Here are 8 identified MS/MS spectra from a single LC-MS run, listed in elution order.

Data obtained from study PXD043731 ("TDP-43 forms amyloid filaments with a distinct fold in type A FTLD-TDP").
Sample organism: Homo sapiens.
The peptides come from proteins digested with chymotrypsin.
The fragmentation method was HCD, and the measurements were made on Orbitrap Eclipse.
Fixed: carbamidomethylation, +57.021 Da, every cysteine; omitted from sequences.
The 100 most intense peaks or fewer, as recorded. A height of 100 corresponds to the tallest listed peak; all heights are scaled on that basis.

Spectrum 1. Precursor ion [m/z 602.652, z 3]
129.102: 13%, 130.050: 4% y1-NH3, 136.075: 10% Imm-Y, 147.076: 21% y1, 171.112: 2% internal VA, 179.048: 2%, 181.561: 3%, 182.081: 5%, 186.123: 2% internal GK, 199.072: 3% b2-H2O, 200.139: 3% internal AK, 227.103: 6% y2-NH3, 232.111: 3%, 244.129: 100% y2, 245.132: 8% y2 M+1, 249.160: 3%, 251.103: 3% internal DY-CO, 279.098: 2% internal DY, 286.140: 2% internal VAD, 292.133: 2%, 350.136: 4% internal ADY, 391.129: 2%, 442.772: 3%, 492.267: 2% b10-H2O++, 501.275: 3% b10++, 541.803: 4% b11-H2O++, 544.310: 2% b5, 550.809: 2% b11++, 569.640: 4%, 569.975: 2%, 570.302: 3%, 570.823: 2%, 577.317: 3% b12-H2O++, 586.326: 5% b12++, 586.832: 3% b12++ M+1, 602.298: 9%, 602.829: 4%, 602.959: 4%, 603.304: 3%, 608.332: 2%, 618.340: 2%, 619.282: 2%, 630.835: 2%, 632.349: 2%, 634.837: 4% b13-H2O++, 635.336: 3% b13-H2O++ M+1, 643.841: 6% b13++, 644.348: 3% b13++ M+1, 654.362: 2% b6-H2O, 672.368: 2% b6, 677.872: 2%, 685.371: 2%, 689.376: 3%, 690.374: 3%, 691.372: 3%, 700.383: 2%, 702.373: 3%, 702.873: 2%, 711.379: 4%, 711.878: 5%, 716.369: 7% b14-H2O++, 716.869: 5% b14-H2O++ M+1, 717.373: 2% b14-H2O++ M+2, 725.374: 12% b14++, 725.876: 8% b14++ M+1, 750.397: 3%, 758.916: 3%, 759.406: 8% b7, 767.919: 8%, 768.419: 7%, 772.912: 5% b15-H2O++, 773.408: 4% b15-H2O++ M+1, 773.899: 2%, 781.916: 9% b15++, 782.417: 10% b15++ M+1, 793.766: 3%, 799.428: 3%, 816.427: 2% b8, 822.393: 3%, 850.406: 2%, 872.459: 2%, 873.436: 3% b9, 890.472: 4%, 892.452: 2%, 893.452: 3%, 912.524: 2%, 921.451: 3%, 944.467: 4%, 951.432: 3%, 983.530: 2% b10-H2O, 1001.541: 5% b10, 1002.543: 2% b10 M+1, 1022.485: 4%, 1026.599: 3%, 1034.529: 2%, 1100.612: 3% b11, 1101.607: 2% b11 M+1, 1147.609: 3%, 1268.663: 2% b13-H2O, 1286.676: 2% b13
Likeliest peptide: ESAKKQSGGKVADYIPQ
Chance of being right: 99%
Could also be: none in contention
Modifications: none
Chemical formula: C78H128N22O27
Species: Homo sapiens
Precursor neutral mass: 1804.934 Da
Specificity: one end was not made by the enzyme
Stretches of unproven order: E1-K5

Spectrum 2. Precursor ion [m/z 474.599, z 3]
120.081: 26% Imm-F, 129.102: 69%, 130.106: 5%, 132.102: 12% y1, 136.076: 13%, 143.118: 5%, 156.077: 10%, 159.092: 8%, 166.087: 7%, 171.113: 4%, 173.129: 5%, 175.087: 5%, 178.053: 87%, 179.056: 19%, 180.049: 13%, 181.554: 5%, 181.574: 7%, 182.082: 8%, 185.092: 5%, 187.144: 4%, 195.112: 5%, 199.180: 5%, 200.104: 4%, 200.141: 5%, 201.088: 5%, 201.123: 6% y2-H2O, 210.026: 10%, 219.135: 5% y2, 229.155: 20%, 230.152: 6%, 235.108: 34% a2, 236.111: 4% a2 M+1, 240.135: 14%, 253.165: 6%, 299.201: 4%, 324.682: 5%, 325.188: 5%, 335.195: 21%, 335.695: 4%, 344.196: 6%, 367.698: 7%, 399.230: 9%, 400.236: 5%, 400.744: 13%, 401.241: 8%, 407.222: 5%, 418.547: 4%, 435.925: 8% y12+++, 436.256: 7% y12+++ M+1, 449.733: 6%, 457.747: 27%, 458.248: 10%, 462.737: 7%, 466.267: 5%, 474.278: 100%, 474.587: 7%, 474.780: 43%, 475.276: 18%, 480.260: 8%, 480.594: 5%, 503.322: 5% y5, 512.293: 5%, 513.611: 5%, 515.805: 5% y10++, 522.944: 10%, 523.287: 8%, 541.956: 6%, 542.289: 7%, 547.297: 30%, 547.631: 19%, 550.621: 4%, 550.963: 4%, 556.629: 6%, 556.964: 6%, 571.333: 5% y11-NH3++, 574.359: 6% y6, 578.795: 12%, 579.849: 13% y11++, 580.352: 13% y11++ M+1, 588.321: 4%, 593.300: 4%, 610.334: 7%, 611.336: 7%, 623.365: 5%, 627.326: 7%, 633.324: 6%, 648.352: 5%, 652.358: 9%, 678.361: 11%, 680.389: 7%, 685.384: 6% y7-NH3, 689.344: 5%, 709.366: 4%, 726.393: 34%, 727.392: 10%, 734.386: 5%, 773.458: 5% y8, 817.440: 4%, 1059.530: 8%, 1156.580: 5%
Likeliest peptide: DFKEKAQAKVGSL selected as M+1
Chance of being right: 90%
Could also be: none in contention
Modifications: none
Chemical formula: C63H105N17O20
Species: Homo sapiens
Precursor neutral mass: 1420.775 Da (M+1 peak)
Stretches of unproven order: E4-K5, A6-Q7, K9-G11

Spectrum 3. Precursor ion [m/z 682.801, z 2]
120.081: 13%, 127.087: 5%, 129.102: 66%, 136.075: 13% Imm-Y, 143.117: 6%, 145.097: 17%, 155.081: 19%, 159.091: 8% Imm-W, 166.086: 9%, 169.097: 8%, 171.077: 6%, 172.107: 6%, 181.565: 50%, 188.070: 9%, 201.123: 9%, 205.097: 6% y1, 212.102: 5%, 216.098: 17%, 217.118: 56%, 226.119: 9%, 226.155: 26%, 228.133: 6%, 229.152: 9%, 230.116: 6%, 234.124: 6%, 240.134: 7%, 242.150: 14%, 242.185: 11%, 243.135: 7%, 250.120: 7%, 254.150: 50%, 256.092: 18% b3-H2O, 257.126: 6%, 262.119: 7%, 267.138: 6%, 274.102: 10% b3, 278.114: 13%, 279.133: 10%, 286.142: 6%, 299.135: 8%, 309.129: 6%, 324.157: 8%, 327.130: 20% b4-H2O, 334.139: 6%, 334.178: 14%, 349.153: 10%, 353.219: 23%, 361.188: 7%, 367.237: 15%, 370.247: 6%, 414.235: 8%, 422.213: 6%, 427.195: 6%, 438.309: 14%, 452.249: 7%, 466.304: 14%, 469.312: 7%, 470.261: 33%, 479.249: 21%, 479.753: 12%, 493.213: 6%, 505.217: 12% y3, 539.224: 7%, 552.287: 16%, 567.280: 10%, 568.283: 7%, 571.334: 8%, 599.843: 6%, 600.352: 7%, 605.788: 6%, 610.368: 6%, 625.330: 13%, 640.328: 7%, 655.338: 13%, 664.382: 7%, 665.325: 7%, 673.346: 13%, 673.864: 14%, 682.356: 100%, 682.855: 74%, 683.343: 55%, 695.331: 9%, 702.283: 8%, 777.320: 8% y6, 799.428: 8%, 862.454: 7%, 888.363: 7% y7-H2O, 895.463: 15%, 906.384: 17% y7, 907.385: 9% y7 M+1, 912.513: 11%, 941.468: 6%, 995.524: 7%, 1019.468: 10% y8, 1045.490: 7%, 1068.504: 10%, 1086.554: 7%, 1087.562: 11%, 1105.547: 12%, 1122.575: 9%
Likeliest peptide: GDTAIESGQHYW selected as M+1
Chance of being right: 90%
Could also be: none in contention
Modifications: none
Chemical formula: C60H82N16O21
Species: Homo sapiens
Precursor neutral mass: 1363.587 Da (M+1 peak)
Stretches of unproven order: G1-T3, S7-Q9, H10-Y11

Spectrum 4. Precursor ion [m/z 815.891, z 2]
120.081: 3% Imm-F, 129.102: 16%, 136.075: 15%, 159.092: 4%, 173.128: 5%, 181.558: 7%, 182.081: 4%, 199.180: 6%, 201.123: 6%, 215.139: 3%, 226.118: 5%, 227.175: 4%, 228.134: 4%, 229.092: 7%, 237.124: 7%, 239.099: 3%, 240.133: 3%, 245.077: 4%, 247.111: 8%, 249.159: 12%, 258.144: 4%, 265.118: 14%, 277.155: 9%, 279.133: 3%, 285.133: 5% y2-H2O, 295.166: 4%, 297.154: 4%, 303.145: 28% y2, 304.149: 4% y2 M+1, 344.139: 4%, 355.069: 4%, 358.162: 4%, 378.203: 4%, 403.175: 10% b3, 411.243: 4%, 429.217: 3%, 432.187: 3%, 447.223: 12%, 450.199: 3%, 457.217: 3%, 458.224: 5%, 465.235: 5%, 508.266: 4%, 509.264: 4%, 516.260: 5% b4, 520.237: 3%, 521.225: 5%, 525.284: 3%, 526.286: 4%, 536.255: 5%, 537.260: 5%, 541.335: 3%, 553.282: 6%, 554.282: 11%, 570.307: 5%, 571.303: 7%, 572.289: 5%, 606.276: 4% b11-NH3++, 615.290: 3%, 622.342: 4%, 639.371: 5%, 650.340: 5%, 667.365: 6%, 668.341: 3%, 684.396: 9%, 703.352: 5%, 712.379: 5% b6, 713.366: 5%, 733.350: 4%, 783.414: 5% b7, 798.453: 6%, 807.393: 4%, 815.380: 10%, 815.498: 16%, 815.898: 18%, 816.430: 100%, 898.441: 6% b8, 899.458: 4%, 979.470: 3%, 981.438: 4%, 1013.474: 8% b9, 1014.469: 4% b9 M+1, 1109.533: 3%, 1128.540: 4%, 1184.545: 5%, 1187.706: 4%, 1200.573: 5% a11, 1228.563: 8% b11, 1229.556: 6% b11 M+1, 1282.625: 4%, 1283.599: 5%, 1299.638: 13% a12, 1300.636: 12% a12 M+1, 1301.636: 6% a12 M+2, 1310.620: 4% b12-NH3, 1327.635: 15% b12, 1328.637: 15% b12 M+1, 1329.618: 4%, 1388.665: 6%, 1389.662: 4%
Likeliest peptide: RMDLPVADDNTVHF selected as M+1
Chance of being right: 99%
Could also be: none in contention
Modifications: none
Chemical formula: C70H108N20O23S
Species: Homo sapiens
Precursor neutral mass: 1629.767 Da (M+1 peak)
Stretches of unproven order: R1-D3, P5-V6, N10-T11, H13-F14

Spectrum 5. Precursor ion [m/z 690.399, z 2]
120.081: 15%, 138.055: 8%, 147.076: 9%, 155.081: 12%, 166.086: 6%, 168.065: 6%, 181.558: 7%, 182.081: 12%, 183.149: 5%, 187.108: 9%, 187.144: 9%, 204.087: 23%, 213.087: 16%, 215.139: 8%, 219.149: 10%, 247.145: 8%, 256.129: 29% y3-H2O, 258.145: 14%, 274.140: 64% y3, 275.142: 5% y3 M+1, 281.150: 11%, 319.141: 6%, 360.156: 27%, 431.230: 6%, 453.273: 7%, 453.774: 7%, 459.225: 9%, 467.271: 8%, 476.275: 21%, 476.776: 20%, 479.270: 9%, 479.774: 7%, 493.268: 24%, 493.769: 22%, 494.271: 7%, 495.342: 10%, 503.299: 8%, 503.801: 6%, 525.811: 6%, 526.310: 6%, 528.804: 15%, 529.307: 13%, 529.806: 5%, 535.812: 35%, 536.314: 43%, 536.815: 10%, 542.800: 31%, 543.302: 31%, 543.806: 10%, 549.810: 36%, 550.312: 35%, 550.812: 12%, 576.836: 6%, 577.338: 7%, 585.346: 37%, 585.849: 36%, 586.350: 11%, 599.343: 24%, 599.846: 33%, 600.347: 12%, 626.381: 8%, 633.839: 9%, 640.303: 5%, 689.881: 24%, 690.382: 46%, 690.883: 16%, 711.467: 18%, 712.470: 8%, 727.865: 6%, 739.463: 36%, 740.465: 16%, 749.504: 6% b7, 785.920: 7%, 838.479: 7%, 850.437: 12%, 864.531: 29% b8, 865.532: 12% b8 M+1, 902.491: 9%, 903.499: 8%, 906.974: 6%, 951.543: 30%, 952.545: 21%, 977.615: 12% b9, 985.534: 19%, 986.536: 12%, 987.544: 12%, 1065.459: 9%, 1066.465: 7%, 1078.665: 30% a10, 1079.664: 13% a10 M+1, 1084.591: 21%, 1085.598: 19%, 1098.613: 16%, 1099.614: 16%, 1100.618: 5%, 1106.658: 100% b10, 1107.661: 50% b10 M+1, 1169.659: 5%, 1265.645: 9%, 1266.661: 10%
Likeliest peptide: VPRAILVDLEPGT
Chance of being right: 99%
Could also be: none in contention
Modifications: none
Chemical formula: C62H106N16O19
Precursor neutral mass: 1378.783 Da
Specificity: one end was not made by the enzyme
Stretches of unproven order: V1-V7, P11-T13

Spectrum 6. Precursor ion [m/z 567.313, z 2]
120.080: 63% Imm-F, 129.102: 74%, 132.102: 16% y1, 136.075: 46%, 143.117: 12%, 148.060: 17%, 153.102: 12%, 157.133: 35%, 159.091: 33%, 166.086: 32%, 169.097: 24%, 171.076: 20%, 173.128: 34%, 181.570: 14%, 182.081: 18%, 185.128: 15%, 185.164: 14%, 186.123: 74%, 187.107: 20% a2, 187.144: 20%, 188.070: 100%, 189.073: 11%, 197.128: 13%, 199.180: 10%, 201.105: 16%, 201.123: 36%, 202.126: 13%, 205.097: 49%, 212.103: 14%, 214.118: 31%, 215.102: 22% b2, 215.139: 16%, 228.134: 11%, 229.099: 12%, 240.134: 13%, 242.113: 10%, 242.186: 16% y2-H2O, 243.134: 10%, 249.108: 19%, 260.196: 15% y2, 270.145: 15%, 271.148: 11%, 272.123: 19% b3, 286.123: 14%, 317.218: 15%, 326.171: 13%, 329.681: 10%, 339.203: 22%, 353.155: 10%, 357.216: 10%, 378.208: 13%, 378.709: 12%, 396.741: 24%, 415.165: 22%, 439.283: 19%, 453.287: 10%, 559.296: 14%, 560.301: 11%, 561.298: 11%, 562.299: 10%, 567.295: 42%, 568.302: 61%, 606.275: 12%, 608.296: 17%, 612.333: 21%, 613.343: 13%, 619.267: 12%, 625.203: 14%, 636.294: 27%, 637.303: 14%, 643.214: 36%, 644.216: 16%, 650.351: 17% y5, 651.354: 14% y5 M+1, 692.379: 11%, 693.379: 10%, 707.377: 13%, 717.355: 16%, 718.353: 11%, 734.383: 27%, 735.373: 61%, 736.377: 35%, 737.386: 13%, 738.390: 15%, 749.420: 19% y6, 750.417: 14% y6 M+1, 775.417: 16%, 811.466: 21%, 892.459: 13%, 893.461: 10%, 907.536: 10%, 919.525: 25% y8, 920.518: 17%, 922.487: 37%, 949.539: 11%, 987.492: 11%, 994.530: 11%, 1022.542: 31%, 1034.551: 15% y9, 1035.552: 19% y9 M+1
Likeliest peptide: VDGLVNFEKL
Chance of being right: 90%
Could also be: none in contention
Modifications: none
Chemical formula: C52H84N12O16
Precursor neutral mass: 1132.611 Da
Specificity: one end was not made by the enzyme
Stretches of unproven order: N6-E8

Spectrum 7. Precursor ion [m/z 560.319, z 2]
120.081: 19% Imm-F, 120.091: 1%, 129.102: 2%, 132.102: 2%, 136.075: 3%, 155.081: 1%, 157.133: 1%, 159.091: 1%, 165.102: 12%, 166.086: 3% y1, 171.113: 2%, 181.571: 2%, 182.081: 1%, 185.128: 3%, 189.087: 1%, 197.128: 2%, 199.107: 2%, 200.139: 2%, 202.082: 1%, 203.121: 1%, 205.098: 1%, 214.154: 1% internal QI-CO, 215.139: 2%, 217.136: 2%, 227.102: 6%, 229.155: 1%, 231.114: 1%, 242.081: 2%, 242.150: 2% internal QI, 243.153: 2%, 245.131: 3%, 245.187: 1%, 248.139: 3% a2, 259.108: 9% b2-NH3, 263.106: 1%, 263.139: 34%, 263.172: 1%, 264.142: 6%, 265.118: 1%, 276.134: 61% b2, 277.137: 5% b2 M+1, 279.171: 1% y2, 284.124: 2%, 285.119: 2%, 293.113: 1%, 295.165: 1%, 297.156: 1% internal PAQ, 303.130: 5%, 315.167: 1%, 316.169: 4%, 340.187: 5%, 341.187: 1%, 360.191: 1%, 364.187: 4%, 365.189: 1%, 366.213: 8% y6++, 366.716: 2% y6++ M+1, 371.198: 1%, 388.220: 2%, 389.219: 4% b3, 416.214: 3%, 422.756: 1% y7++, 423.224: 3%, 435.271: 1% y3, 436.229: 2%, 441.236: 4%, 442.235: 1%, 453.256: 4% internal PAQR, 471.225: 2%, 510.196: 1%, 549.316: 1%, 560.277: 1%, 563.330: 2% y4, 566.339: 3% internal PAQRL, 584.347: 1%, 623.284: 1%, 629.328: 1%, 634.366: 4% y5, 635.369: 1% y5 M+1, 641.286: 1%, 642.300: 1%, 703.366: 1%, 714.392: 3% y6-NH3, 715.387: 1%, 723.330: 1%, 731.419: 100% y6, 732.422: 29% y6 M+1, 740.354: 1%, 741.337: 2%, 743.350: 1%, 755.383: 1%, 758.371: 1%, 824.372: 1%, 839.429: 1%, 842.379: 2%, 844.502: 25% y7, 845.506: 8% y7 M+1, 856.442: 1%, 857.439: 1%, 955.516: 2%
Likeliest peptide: FQIPAQRLF
Chance of being right: 99%
Could also be: none in contention
Modifications: none
Chemical formula: C54H82N14O12
Species: Homo sapiens
Precursor neutral mass: 1118.623 Da
Specificity: one end was not made by the enzyme
Stretches of unproven order: F1-Q2

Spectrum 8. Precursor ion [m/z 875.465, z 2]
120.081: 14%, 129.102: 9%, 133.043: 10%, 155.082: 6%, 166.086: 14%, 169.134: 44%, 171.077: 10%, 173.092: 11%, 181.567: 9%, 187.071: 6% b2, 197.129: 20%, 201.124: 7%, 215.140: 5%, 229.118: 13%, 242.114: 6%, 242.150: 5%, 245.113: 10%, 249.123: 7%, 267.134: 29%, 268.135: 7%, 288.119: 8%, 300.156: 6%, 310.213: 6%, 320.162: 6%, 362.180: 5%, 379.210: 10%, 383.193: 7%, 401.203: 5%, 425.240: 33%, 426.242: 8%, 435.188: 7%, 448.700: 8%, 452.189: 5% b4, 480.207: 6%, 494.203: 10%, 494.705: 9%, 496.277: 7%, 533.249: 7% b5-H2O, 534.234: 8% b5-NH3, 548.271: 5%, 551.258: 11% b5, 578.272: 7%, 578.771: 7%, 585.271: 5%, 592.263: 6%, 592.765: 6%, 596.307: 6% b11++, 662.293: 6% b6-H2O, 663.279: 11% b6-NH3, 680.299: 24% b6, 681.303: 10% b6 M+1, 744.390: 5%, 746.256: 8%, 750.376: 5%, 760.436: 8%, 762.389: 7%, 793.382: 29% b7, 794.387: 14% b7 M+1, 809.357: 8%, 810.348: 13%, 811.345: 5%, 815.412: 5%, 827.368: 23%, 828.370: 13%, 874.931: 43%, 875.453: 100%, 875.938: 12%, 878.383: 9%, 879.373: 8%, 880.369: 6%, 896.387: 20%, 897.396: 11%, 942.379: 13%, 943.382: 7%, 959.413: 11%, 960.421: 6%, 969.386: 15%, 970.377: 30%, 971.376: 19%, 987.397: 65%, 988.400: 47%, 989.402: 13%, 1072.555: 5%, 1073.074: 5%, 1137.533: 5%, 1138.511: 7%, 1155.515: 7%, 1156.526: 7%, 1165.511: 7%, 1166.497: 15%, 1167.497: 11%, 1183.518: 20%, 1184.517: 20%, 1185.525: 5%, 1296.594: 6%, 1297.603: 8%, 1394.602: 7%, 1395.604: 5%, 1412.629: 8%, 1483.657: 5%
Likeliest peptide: ADQHVEIPSLTAGNIAL selected as M+1
Chance of being right: 85%
Could also be: another sequence or form 15%
Modifications: none
Chemical formula: C76H125N21O26
Species: Homo sapiens
Precursor neutral mass: 1748.915 Da (M+1 peak)
Stretches of unproven order: A1-D2, Q3-H4, P8-T11, A12-L17